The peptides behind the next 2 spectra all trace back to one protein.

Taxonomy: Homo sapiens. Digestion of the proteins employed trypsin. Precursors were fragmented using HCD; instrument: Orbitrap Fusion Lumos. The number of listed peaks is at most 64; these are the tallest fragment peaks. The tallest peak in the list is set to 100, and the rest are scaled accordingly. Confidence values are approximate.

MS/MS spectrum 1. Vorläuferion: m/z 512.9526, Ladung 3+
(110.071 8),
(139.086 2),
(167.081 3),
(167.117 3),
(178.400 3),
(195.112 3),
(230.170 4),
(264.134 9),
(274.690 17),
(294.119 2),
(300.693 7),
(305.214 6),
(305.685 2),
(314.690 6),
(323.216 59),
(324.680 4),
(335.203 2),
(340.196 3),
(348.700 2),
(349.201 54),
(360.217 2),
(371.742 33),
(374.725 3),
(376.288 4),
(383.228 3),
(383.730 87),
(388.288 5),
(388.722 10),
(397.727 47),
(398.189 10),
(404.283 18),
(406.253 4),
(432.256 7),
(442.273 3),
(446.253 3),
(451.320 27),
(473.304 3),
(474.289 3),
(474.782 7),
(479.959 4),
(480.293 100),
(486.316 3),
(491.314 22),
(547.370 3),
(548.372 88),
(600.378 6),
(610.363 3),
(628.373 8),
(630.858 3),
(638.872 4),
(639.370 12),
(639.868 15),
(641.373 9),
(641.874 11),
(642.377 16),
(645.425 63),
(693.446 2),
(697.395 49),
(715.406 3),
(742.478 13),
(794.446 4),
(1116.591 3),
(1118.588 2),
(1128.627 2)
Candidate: (+304.21)-VSHS(+79.97)PPPK(+304.21) (99%)
Peak annotations: Imm-H = 110.071; int(PP-CO) = 167.117; int(PP) = 195.112; y2^2 = 274.690; intact tag = 305.214; b3-H2O^2 = 305.685; b3^2 = 314.690; y3^2 = 323.216; b4-H3PO4^2 = 349.201; y4^2 = 371.742; a1 = 376.288; b5-H3PO4^2 = 397.727; b4^2 = 398.189; b1 = 404.283; y5-H3PO4^2 = 406.253; b6-H3PO4^2 = 446.253; y1 = 451.320; b2-H2O = 473.304; y6-H3PO4^2 = 474.782; prec-H3PO4^3 = 480.293; b2 = 491.314; y2 = 548.372; a3 = 600.378; b3-H2O = 610.363; b3 = 628.373; y3 = 645.425; b4-H3PO4 = 697.395; y4 = 742.478; b5-H3PO4 = 794.446

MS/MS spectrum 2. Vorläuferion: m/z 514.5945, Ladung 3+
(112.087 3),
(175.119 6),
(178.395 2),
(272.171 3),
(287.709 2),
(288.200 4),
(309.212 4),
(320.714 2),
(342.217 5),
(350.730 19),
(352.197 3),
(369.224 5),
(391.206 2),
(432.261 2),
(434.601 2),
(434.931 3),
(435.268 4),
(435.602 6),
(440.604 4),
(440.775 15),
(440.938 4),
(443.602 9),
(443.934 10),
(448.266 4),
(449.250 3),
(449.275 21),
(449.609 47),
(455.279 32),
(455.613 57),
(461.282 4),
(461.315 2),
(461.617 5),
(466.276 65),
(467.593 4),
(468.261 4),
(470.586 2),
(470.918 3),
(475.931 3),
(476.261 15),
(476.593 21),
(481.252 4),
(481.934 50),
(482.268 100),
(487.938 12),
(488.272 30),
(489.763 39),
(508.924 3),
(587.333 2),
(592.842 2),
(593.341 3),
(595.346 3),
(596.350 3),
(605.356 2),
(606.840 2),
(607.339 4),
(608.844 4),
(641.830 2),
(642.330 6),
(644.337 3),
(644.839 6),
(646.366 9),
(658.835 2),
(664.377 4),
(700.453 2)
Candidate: (+304.21)-RRT(+79.97)PT(+79.97)PPPR (99%)
Peak annotations: Imm-R-NH3 = 112.087; y1 = 175.119; y2 = 272.171; b2^2 = 309.212; b3-H3PO4^2 = 350.730; y3-NH3 = 352.197; y3 = 369.224; b3-NH3^2 = 391.206; y4-H2O = 448.266; y4-NH3 = 449.250; b1 = 461.315; y4 = 466.276; prec-H3PO4^3 = 481.934; b5-H3PO4^2 = 489.763; y6-H3PO4 = 646.366; b3-H3PO4 = 700.453

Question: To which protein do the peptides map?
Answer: Serine/arginine repetitive matrix protein 1 (SRRM1, Q8IYB3).

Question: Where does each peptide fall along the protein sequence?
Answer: RRTPTPPPR (570-578), VSHSPPPK (635-642).

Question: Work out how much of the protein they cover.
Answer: Out of 904 residues, 17; that is 2%.